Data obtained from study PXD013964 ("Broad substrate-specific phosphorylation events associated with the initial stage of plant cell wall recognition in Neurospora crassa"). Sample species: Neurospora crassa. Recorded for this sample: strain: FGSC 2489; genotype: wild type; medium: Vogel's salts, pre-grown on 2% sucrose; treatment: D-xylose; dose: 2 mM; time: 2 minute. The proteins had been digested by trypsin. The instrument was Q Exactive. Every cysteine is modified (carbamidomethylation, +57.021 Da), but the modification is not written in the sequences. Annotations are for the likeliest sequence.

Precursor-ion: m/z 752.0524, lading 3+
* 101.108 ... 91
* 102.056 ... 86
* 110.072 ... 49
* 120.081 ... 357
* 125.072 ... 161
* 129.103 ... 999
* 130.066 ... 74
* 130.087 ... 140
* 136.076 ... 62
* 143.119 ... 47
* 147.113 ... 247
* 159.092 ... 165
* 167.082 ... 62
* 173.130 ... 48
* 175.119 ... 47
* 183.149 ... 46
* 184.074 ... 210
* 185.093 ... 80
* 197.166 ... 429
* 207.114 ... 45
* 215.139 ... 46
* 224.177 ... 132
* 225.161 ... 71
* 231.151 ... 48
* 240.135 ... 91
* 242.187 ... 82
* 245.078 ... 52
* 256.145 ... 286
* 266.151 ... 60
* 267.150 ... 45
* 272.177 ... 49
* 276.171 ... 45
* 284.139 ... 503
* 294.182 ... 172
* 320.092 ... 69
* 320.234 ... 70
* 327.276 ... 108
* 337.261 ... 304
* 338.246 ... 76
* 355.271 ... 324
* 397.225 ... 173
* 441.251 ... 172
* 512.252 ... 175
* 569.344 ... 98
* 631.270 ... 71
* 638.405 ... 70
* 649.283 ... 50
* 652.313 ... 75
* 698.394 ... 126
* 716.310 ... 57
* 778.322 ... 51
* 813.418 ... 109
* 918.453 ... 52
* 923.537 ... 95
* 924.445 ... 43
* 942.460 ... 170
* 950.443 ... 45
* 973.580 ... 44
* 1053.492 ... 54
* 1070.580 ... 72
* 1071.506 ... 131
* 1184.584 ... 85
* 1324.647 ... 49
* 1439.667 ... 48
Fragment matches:
m/z 147.11: y1 +K
m/z 294.18: y2 +F
m/z 441.25: y3 +F
m/z 569.34: y4 +K
m/z 698.39: y5 +E
m/z 813.42: y6 +D
m/z 942.46: y7 +E
m/z 1071.51: y8 +E
m/z 1184.58: y9 +L
m/z 950.44: y15 2+
m/z 242.19: b2 +KL
m/z 355.27: b3 +L
m/z 638.41: b5 +PW
m/z 923.54: b8 +LDG
m/z 1070.58: b9 +M[Oxidation]
m/z 129.10: y1-H2O
m/z 130.09: y1-NH3
m/z 276.17: y2-H2O
m/z 924.45: y7-H2O
m/z 1053.49: y8-H2O
m/z 1324.65: y11-CH4SO
m/z 1439.67: y12-CH4SO
m/z 918.45: y15-CH4SO 2+
m/z 224.18: b2-H2O
m/z 225.16: b2-NH3
m/z 337.26: b3-H2O
m/z 338.25: b3-NH3
m/z 101.11: a1
m/z 327.28: a3
m/z 245.08: int. ED
m/z 256.15: int. PW-CO
m/z 284.14: int. PW
m/z 320.09: int. DGM[Oxidation]
m/z 397.23: int. LPW
m/z 512.25: int. PWLD
m/z 716.31: int. PWLDGM[Oxidation]
m/z 102.06: immonium E
m/z 120.08: immonium F
m/z 159.09: immonium W
Top candidate: KLLPWLDGM[Oxidation]LEEDEKFFK, probability 99%
PTMs: oxidation on M9; Chemical formula: C106H160N22O30S; Share of listed intensity explained: 75%; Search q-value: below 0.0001; From protein: Fructose-bisphosphate aldolase (fba, P53444); Protein's organism: Neurospora crassa; Precursor neutral mass: 2253.135 Da; Residues whose order the peaks leave open: K1-L2, P4-W5, L6-G8